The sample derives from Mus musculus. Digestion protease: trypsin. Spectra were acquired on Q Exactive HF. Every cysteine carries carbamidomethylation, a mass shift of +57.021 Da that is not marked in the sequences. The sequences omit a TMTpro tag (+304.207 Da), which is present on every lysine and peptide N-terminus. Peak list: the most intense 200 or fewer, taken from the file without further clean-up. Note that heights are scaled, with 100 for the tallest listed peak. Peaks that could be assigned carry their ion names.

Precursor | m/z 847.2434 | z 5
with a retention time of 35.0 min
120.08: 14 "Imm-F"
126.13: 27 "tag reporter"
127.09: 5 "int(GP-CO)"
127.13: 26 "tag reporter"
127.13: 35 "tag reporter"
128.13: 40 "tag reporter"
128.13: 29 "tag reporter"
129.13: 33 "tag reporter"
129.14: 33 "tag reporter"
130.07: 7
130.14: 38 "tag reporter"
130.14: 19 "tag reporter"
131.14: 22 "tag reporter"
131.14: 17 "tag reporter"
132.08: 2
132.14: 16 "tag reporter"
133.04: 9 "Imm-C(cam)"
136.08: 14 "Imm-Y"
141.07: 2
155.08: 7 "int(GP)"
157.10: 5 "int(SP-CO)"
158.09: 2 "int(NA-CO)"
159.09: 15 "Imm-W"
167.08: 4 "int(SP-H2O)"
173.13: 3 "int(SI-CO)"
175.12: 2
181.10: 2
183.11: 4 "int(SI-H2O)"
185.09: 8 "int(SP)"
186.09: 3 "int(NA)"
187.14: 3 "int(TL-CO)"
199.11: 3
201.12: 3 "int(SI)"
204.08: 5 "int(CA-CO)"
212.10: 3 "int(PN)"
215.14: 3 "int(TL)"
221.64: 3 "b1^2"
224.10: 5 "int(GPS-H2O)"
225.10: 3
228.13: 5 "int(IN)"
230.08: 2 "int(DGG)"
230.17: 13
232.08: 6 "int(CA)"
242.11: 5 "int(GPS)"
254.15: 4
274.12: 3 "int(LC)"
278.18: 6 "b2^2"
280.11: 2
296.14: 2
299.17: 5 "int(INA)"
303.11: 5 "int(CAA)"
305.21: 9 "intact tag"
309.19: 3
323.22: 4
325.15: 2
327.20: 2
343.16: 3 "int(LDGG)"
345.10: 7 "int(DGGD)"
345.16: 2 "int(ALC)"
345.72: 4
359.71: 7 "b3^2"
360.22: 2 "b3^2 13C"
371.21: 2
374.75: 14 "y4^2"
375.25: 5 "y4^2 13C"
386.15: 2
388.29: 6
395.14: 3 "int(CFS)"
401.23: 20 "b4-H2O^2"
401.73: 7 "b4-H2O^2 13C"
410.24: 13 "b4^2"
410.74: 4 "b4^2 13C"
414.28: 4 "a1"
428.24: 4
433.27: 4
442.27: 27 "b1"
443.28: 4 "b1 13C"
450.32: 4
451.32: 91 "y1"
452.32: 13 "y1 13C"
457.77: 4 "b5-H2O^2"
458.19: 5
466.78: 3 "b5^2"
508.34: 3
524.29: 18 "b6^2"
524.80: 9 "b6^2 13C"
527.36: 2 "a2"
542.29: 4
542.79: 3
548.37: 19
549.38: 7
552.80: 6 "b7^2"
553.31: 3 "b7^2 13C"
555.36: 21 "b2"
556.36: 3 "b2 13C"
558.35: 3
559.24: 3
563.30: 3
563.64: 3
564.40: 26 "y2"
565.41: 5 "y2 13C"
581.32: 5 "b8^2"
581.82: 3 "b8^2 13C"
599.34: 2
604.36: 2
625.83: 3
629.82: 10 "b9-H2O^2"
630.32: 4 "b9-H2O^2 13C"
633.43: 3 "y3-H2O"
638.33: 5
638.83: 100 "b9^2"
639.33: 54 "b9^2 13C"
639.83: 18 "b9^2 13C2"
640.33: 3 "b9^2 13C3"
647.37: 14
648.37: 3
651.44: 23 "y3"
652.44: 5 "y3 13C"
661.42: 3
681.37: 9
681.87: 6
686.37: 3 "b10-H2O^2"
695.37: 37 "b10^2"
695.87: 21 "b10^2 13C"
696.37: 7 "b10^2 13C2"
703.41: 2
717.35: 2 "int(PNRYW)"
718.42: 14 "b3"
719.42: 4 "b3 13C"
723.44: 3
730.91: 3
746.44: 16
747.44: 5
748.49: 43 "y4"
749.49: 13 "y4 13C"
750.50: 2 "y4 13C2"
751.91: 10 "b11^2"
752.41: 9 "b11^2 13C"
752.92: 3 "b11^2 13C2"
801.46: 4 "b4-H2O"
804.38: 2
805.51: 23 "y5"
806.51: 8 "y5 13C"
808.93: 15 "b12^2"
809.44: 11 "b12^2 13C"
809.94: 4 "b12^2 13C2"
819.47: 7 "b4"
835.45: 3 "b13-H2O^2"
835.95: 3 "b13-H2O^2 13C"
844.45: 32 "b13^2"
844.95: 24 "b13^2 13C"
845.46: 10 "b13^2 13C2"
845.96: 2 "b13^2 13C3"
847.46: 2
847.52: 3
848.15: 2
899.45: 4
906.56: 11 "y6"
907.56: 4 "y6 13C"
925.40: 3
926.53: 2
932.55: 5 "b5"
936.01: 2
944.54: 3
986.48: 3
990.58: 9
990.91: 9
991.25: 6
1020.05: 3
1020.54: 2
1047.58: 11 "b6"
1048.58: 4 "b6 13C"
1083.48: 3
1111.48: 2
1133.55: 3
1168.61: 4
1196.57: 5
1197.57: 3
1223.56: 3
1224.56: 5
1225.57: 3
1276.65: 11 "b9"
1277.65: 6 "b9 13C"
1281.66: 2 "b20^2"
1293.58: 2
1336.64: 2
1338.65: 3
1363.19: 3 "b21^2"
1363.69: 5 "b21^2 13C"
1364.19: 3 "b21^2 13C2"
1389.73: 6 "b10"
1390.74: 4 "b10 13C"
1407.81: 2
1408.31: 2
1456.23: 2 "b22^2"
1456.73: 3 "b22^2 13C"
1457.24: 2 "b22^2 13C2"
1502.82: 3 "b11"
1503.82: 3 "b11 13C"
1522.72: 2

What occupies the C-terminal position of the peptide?
K = lysine.

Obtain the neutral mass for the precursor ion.
The value is 4231.181 Da, the product of (m/z − 1.00728) and 5.

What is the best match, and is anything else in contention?
HLYTLDGGDIINALCFSPNRYWLCAATGPSIK (very high)

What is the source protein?
Small ribosomal subunit protein RACK1 (Rack1, P68040), residues 226 to 257.